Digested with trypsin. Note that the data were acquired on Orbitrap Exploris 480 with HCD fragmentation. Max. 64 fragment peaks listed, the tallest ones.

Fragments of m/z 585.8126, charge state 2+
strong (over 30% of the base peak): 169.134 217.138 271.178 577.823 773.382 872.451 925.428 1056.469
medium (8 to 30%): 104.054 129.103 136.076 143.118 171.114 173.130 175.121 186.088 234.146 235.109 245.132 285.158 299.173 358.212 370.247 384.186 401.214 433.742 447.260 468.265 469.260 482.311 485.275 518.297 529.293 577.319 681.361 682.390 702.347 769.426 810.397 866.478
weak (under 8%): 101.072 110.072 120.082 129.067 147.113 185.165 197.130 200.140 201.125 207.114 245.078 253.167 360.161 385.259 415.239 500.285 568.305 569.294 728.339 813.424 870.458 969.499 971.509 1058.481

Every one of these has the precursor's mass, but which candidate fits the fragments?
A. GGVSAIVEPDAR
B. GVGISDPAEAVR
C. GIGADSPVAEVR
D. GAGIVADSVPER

Answer: D (GAGIVADSVPER). Ion matches (b and y): 3 for A, 1 for B, 4 for C and 9 for D.

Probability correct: 99%
Explained peaks:
y1: 175.12
y3: 401.21
y4: 500.29
y6: 702.35
y7: 773.38
y8: 872.45
b2: 129.07
b3: 186.09
b4: 299.17
y3-NH3: 384.19
a2: 101.07
a4: 271.18